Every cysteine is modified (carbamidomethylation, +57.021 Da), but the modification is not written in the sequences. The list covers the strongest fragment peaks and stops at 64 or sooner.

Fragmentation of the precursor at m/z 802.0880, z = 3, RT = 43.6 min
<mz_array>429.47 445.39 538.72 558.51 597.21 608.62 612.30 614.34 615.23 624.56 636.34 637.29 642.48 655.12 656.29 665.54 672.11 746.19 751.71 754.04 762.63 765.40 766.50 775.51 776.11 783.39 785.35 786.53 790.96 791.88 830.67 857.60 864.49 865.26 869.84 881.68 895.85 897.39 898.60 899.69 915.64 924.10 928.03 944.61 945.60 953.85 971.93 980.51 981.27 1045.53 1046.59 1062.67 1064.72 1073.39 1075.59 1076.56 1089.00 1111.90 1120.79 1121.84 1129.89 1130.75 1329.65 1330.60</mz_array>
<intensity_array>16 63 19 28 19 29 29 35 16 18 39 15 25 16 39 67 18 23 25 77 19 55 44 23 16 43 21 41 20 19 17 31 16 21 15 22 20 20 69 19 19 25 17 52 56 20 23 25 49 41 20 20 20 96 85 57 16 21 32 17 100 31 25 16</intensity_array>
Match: LDTNAVNAVFGNIMSADILNAIK
How sure: very strong, 99%
Matched intensity: 58%
Cleavages seen: 13 of 22
Order not shown by the fragments: L1-N4, N7-V9, G11-I13, D17-I18, N20-A21
Ion assignments: 429.47: y8++; 445.39: y4; 558.51: y5; 614.34: b6; 615.23: b6 isotope; 665.54: b13++; 754.04: y14++; 765.40: b15-H2O++; 786.53: y7; 857.60: y8; 898.60: b9; 899.69: b9 isotope; 924.10: b18++; 944.61: y9; 945.60: y18++; 980.51: b19++; 981.27: y19++; 1045.53: b10; 1046.59: b10 isotope; 1073.39: b21++; 1075.59: y10; 1076.56: y10 isotope; 1120.79: b22-H2O++; 1129.89: b22++; 1329.65: b13; 1330.60: b13 isotope

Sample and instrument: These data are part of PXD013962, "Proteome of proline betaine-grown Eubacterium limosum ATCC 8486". In terms of species, the sample is from Eubacterium limosum. Proteolytic enzyme: trypsin. Data were collected on Orbitrap Fusion. Low-resolution MS/MS; allow 0.5 m/z on fragment masses.